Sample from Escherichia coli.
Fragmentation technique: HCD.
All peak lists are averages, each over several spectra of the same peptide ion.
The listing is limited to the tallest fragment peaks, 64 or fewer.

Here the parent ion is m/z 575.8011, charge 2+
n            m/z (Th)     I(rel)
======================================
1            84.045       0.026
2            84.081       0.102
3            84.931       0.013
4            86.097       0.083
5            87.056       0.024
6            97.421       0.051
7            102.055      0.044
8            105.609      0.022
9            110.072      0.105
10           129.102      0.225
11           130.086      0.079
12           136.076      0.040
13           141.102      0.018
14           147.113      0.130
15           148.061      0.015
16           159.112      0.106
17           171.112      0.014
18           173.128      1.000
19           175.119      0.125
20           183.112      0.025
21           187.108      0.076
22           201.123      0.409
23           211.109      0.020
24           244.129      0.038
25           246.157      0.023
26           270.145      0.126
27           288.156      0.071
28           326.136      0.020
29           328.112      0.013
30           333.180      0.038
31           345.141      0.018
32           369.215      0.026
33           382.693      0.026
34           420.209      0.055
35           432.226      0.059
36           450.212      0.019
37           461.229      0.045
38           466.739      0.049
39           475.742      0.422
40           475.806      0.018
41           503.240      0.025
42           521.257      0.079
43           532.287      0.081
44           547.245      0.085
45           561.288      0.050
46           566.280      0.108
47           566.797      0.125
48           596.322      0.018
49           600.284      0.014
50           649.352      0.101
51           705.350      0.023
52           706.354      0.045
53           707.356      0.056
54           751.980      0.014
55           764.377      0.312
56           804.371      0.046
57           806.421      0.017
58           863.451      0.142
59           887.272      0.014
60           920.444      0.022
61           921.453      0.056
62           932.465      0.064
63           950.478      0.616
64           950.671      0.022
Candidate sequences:
1. SLSVDKTSGEK, probability 99%
Formula: C47H83N13O20
Monoisotopic mass: 1149.5877 Da
Share of listed intensity explained: 80%
Protein match: Large ribosomal subunit protein bL32 (rpmF, P0A7N4)
Taxon: Escherichia coli
Fragment ions:
84.045	immonium E-H2O
84.081	immonium K-NH3
86.097	immonium L/I
102.055	immonium E
129.102	y1-H2O
130.086	y1-NH3
147.113	y1
159.112	internal-SV-CO
173.128	a2
183.112	b2-H2O
187.108	internal-SV
201.123	b2
244.129	internal-DK
270.145	b3-H2O
288.156	b3
333.180	y3
369.215	b4-H2O
382.693	y7²⁺
420.209	y4
432.226	y8²⁺
466.739	y9-H2O²⁺
475.742	y9²⁺
503.240	y5-H2O
521.257	y5
532.287	y10²⁺
566.797	parent-H2O²⁺
649.352	y6
764.377	y7
863.451	y8
932.465	y9-H2O
950.478	y9